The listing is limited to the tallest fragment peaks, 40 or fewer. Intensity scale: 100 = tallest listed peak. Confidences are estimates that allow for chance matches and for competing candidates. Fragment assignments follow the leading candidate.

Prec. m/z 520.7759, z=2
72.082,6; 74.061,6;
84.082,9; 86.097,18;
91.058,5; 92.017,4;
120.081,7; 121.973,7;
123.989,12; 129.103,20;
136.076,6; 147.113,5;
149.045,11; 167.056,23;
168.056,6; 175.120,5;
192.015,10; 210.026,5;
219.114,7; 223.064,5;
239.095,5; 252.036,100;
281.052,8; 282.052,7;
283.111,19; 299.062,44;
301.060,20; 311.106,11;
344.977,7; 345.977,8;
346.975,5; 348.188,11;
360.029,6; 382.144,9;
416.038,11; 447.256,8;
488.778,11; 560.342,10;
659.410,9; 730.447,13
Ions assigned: y1 +K (147.11) | y4 +SGG (348.19) | y5 +V (447.26) | y6 +I (560.34) | y7 +V (659.41) | y8 +A (730.45) | b2 +M(ox)Y (311.11) | b3 +A (382.14) | y1-H2O (129.10) | a2 (283.11) | precursor-CH4SO++ (488.78) | imm V (72.08) | imm K-NH3 (84.08) | imm L/I (86.10) | imm Y (136.08)
Matches: {"M(ox)YAVIVSGGK": "confident"}
Modified residues: oxidation on M1; Molecular formula: C46H77N11O14S; Calculated monoisotopic mass: 1039.5372 Da; Mass error: +0.0 ppm; Share of listed intensity explained: 33%; Cleavages seen: 6 of 9; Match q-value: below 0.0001; Order not shown by the fragments: M1-Y2, S7-G9

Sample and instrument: Proteolysis: trypsin. Acquired on Q Exactive HF-X with HCD.